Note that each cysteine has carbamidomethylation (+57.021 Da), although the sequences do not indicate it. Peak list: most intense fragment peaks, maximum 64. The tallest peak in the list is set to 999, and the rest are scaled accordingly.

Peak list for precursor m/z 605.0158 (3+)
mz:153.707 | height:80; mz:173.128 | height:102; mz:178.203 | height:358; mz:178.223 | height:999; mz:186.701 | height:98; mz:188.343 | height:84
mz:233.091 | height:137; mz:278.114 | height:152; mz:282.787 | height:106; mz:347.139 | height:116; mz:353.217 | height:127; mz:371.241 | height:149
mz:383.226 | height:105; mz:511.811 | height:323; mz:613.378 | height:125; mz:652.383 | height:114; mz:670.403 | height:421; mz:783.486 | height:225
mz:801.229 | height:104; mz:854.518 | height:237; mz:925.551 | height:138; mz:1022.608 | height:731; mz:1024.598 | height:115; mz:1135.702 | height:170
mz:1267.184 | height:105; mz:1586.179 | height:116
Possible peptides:
#1 YNSLSILPAALGK[GG]PVR [0.99]
Mods: a diglycine remnant of ubiquitin on K13 | Molecular formula: C82H137N23O23 | Precursor error: -0.1 ppm | Matched intensity: 55% | Bonds covered: 9 of 15 | Taxon: Homo sapiens
Peak annotations:
m/z 278.114: b2
m/z 347.139: b3-H2O
m/z 353.217: internal LPAA
m/z 371.241: y3
m/z 511.811: y9++
m/z 613.378: y4
m/z 652.383: internal PAALGK[GG]
m/z 670.403: y5
m/z 783.486: y6
m/z 854.518: y7
m/z 925.551: y8
m/z 1022.608: y9
m/z 1135.702: y10

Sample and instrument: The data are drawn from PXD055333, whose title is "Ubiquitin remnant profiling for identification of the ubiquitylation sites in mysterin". The sample was sourced from Homo sapiens. The sample: strain: HEK293T; material: cells; genotype: mysterin ATPase mutant (K2426A/K2775A) overexpression; extract: K-ε-GG ubiquitin remnant peptide enrichment. Proteins were cut into peptides with trypsin. For these measurements the instrument was Orbitrap Fusion Lumos and fragmentation was done by HCD.